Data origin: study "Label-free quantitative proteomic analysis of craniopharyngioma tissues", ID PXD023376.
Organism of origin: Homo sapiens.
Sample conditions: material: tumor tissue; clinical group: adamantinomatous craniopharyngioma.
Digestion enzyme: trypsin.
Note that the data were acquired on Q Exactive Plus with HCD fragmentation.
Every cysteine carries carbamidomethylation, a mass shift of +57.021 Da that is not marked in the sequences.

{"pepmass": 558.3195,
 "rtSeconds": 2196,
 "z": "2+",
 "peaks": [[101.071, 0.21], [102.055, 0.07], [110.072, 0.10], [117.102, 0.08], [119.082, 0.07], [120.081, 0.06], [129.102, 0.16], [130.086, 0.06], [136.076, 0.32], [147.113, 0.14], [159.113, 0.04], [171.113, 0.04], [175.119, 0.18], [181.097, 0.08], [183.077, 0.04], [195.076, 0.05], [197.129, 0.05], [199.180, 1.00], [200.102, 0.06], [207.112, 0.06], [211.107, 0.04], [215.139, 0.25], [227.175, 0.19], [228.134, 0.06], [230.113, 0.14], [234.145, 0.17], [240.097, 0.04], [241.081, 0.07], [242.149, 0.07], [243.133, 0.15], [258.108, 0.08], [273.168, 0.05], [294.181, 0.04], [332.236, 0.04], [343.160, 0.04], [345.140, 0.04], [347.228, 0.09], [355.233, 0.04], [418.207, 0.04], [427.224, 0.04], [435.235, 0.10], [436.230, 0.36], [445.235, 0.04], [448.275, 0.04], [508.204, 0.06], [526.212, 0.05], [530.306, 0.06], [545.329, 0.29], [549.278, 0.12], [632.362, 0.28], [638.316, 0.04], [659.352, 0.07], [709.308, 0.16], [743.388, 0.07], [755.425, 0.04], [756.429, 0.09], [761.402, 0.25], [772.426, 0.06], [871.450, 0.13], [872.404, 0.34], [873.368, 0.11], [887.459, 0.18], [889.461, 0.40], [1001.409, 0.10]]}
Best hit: LIQESPTLSK
Probability: 0.99
Error: +0.9 ppm
Share of listed intensity explained: 59%
Cleavages seen: 8 of 9
Protein: Lysophospholipid acyltransferase 5 (LPCAT3, Q6P1A2)
Residues: 400-409
Protein's organism: Homo sapiens
Neutral mass: 1114.624 Da
Assigned peaks:
| m/z | ion |
|---|---|
| 101.071 | imm Q |
| 102.055 | imm E |
| 129.102 | y1-H2O |
| 130.086 | y1-NH3 |
| 147.113 | y1 |
| 197.129 | int TL-H2O |
| 199.180 | a2 |
| 215.139 | int TL |
| 227.175 | b2 |
| 230.113 | int QE-CO |
| 234.145 | y2 |
| 240.097 | int QE-H2O |
| 242.149 | int IQ |
| 258.108 | int QE |
| 273.168 | y5++ |
| 345.140 | int QES |
| 347.228 | y3 |
| 355.233 | b3 |
| 436.230 | y8-H2O++ |
| 445.235 | y8++ |
| 448.275 | y4 |
| 545.329 | y5 |
| 632.362 | y6 |
| 743.388 | y7-H2O |
| 761.402 | y7 |
| 871.450 | y8-H2O |
| 889.461 | y8 |
Likely co-fragmented peptide: LEYCNPYR, 2+, precursor 557.75. Ions: y1 175.119, b2 243.133, y3 435.235, y4 549.278, y5 709.308, y7 1001.409